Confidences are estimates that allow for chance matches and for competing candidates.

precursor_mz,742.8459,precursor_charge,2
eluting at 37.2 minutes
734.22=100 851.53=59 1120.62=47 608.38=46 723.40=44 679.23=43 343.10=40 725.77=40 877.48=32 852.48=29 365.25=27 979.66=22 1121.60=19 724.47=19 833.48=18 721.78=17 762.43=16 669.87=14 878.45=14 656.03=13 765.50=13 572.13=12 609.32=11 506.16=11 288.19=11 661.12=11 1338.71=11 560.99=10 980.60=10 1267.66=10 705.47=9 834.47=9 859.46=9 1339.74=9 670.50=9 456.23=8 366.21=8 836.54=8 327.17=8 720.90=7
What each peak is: y3 +FAK = 365.25, y6 +GAD = 608.38, y7 +D = 723.40, y8 +K = 851.53, y9 +K = 979.66, y10++ +Y = 572.13, b3 +C(+39.99)AQ = 343.10, b4 +Y = 506.16, b6 +KK = 762.43, b7 +D = 877.48, b10 +GAD = 1120.62, b10++ = 560.99, b11 +F = 1267.66, b12 +A = 1338.71, b12++ = 669.87, y7-H2O = 705.47, y8-H2O = 833.48, b7-H2O = 859.46, parent-H2O++ = 734.22, y3 M+1 = 366.21, y6 M+1 = 609.32, y7 M+1 = 724.47, y8 M+1 = 852.48, b7 M+1 = 878.45, y9 M+1 = 980.60, b10 M+1 = 1121.60, b12 M+1 = 1339.74
Best candidate: C(+39.99)AQYKKDGADFAK (65%); else other (35%)
Measured neutral mass: 1483.677 Da

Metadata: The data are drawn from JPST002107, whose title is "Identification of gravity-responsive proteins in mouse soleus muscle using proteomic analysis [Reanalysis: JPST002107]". Organism(s): Mus musculus. Conditions of this sample: strain: C57BL/6J; material: soleus muscle; treatment: hypergravity. The digestion used trypsin. For these measurements the instrument was LTQ Orbitrap Elite. Expect fragment mass errors of up to 0.5 m/z.